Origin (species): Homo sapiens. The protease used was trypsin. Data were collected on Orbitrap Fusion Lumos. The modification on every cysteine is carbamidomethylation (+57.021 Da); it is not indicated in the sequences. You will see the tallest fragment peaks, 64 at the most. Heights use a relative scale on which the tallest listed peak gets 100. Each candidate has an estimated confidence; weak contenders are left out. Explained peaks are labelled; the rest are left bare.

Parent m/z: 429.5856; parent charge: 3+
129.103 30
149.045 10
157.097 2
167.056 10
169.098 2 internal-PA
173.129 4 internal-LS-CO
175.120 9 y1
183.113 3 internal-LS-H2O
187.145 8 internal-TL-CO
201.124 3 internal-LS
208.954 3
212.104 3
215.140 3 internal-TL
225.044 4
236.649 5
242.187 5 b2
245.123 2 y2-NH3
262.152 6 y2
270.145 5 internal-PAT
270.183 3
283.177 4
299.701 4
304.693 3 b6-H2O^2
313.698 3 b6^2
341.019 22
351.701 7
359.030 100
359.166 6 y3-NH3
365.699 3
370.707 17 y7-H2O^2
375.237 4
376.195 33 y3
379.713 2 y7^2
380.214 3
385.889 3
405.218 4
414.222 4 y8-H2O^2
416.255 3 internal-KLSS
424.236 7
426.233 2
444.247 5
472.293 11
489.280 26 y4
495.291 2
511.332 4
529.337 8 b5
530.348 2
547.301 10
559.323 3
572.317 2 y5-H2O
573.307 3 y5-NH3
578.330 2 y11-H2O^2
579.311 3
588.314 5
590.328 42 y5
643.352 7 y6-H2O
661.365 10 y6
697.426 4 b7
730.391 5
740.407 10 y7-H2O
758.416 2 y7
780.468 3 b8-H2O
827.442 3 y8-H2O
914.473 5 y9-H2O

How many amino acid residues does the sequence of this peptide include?
Peptide length = 12 residues.

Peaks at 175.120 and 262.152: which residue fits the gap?
Between the peaks lies a gap of 87.032, matching serine (S), for which the residue mass is 87.032.

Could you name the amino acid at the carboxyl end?
Arginine, written R.

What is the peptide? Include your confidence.
IKLSSPATLNSR - 99%

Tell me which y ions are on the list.
y1, y2, y3, y4, y5, y6 and y7.

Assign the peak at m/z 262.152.
m/z 262.152: y2, the last 2 residues (SR), charge 1+.